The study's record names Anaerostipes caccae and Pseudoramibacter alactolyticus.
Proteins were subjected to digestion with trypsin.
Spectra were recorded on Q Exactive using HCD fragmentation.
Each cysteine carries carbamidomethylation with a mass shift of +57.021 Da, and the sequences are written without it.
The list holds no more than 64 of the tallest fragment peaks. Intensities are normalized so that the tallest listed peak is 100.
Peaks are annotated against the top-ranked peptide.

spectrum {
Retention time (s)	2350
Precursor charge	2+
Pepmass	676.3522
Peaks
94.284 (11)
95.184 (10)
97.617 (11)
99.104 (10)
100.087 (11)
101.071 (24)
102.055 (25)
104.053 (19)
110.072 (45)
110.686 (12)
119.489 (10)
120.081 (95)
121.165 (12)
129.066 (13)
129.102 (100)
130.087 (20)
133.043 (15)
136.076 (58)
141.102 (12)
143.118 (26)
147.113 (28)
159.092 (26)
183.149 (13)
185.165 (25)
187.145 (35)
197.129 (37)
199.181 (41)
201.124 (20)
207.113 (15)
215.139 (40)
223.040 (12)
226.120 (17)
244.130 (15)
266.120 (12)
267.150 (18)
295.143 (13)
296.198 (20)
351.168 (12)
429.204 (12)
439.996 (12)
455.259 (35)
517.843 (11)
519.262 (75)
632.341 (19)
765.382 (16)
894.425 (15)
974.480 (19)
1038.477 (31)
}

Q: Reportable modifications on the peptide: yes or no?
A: Affirmative: oxidation on M12.

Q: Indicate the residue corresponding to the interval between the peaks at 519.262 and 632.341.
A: Here the gap is 113.079, a match for leucine or isoleucine (L/I) with its residue mass of 113.084.

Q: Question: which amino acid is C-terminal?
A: Lysine [K].

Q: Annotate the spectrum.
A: y1 at 147.113 | y3 at 351.168 | y5 at 519.262 | y6 at 632.341 | y8 at 894.425 | y10 at 1038.477 | b2 at 215.139 | y1-H2O at 129.102 | y1-NH3 at 130.087 | y5-CH4SO at 455.259 | b2-H2O at 197.129 | b3-H2O at 296.198 | a2 at 187.145 | int. PAG at 226.120 | int. VSG at 244.130 | imm M at 104.053 | imm F at 120.081

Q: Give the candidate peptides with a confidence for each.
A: LTVSGFDIPAGM(ox)K, 99%

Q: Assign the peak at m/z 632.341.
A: The peak at m/z 632.341 is y6: the last 6 residues (IPAGMK), charge 1+.

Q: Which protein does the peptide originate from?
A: Phospho-2-dehydro-3-deoxyheptonate aldolase (ANACAC_00937, B0MBZ4, Anaerostipes caccae), residues 169 to 181.

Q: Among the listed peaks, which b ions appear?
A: b2.